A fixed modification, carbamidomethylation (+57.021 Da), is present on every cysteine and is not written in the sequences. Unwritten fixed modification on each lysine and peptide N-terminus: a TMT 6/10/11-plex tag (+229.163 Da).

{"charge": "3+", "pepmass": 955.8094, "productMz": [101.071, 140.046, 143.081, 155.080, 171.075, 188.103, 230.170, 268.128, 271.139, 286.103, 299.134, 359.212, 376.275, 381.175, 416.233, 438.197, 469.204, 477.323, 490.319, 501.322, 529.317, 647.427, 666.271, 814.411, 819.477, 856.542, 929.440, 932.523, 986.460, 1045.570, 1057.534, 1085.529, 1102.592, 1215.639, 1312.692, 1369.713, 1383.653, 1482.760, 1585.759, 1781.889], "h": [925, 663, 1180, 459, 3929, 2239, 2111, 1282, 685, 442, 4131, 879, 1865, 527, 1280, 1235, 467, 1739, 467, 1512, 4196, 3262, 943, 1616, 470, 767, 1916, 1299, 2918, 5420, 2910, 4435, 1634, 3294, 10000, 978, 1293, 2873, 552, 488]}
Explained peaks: 376.275 y(1) +K, 477.323 y(2) +T, 647.427 y(4) +GI, 819.477 y(6) +GD, 932.523 y(7) +P(ox), 1045.570 y(8) +P(ox), 1102.592 y(9) +G, 1215.639 y(10) +P(ox), 1312.692 y(11) +P, 1369.713 y(12) +G, 1482.760 y(13) +P(ox), 359.212 b(1) +E, 416.233 b(2) +G, 529.317 b(3) +L, 814.411 b(6) +P(ox)GD, 929.440 b(7) +D, 986.460 b(8) +G, 1085.529 b(9) +V, 1383.653 b(12) +P(ox)GQ, 501.322 a(3), 1057.534 a(9), 143.081 int. P(ox)G-CO, 155.080 int. GP, 171.075 int. P(ox)G, 268.128 int. P(ox)GP, 286.103 int. P(ox)GD, 299.134 int. P(ox)GQ, 381.175 int. P(ox)GPP(ox), 438.197 int. P(ox)GPP(ox)G, 469.204 int. P(ox)GQP(ox)G, 101.071 Q immonium, 230.170 whole tag
Best candidate: EGLP(ox)GDDGVP(ox)GQP(ox)GPP(ox)GP(ox)P(ox)GDGITK 70%
Observed mass: 2864.406 Da

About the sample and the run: Taxon: Nematostella vectensis. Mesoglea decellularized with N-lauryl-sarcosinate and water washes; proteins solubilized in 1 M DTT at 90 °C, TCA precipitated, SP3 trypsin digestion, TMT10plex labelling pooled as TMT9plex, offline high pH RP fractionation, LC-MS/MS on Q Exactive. Conditions of this sample: material: decellularized mesoglea (extracellular matrix). Proteins were proteolysed with trypsin. Instrument used: Q Exactive.